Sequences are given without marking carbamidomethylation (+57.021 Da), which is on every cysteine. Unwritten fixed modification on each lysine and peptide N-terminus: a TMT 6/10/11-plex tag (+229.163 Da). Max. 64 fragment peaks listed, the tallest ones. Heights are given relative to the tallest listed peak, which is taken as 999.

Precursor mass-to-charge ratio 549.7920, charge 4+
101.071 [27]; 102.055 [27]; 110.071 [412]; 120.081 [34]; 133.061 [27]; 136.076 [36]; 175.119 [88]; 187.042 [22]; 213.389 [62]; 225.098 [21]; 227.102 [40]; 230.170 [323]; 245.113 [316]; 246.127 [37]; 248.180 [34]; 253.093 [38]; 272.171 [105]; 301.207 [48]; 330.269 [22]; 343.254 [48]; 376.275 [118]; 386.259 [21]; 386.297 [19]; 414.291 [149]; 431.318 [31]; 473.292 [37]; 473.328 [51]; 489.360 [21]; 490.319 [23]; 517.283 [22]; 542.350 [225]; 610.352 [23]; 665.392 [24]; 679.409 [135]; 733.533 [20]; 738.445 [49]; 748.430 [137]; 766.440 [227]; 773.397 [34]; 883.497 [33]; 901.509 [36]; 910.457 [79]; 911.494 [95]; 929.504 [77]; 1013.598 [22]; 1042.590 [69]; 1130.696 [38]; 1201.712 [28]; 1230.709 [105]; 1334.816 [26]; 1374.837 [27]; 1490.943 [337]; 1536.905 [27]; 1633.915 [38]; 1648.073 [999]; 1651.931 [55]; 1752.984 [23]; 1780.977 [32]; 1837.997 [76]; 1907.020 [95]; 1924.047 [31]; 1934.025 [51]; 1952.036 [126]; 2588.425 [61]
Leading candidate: ALQHSYLHKDEGNPE
Probability: 0.99
Modified residues: only the fixed ones
Molecular formula: C91[13C]8H152N24[15N]2O30
Precursor mass error: +0.6 ppm
Matched intensity: 52%
Bonds covered: 12 of 14
Species: Homo sapiens
Precursor neutral mass: 2195.139 Da
Peak annotations:
- Q immonium, 101.071
- E immonium, 102.055
- H immonium, 110.071
- Y immonium, 136.076
- int. HS, 225.098
- y2-H2O, 227.102
- tag ion, 230.170
- y2, 245.113
- b1, 301.207
- a2, 386.297
- b2, 414.291
- int. KD, 473.292
- b3, 542.350
- int. HKD, 610.352
- b4, 679.409
- a5, 738.445
- b5-H2O, 748.430
- b5, 766.440
- a6, 901.509
- b6-H2O, 911.494
- b6, 929.504
- b7, 1042.590
- b9, 1536.905
- b10-H2O, 1633.915
- b10, 1651.931
- a11, 1752.984
- b11, 1780.977
- b12, 1837.997
- a13, 1924.047
- b13-H2O, 1934.025
- b13, 1952.036

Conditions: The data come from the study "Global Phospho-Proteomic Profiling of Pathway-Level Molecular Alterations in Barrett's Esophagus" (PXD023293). Sample origin: Homo sapiens. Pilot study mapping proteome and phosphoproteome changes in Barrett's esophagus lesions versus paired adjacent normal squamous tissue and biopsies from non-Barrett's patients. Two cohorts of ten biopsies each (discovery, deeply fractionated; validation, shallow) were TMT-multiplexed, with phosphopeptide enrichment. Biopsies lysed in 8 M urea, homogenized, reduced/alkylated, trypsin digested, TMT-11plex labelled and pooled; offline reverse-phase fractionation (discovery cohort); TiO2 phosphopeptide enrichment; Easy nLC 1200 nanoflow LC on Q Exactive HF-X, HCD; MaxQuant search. Recorded for this sample: material: esophageal biopsy; multiplexed: Barrett's esophagus, paired adjacent normal and non-Barrett's control biopsies. The proteins had been digested by trypsin. Source instrument: Q Exactive HF-X. Note that fragments of known charge are reported as if singly charged.